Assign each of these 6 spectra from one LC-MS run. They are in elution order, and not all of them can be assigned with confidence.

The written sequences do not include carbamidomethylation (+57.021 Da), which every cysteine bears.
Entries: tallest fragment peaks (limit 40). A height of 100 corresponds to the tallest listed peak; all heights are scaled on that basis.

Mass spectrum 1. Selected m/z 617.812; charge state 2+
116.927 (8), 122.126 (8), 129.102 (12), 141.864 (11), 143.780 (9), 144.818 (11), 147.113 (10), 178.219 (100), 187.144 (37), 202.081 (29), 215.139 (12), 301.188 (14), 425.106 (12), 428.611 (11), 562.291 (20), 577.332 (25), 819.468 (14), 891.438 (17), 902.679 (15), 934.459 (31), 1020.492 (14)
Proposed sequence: TLESQAVETEK (fairly high)
Order not fixed by the main ion series: T1-L2, S4-E10
Identified fragments: y_1-H2O at 129.102 | y_1 at 147.113 | a_2 at 187.144 | b_2 at 215.139 | y_8 at 891.438 | y_9 at 1020.492

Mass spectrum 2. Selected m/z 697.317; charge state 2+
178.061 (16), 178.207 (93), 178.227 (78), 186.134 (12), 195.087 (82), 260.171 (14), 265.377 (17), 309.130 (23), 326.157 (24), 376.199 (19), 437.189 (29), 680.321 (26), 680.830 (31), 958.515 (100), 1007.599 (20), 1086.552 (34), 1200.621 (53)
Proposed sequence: unknown

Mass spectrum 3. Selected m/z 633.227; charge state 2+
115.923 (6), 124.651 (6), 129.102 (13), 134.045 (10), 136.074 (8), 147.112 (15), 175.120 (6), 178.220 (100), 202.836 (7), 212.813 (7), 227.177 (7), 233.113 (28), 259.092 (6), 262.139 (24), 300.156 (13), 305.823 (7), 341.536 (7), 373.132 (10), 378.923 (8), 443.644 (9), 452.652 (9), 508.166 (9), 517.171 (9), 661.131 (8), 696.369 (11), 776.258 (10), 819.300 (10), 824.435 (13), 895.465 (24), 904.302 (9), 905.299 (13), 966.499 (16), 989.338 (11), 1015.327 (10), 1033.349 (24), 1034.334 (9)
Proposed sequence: unidentified

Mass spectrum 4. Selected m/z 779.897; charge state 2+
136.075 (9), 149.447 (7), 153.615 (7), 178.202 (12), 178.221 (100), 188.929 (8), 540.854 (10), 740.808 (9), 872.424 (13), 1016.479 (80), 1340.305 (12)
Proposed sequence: none found

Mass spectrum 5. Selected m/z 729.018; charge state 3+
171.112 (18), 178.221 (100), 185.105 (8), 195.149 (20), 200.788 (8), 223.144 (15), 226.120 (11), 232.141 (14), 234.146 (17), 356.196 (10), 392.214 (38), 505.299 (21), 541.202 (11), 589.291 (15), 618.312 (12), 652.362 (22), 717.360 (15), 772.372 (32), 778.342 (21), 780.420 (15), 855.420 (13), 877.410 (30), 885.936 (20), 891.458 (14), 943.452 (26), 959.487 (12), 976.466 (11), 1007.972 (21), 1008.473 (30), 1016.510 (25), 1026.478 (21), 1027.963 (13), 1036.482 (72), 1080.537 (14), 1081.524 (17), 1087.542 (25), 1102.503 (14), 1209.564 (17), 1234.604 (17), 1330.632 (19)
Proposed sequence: unidentified

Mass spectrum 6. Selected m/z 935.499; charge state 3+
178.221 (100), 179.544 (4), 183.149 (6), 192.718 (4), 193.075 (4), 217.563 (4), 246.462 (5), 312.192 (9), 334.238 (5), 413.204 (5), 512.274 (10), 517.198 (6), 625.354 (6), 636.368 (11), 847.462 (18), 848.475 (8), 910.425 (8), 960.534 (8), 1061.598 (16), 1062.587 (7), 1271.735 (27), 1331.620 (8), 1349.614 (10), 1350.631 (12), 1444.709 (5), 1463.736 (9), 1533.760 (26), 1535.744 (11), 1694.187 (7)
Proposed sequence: no peptide assigned

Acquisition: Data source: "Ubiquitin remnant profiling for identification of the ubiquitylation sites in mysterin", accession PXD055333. Species sampled: Homo sapiens. Protein cleavage by trypsin. Fragmentation: HCD; instrument: Orbitrap Fusion Lumos.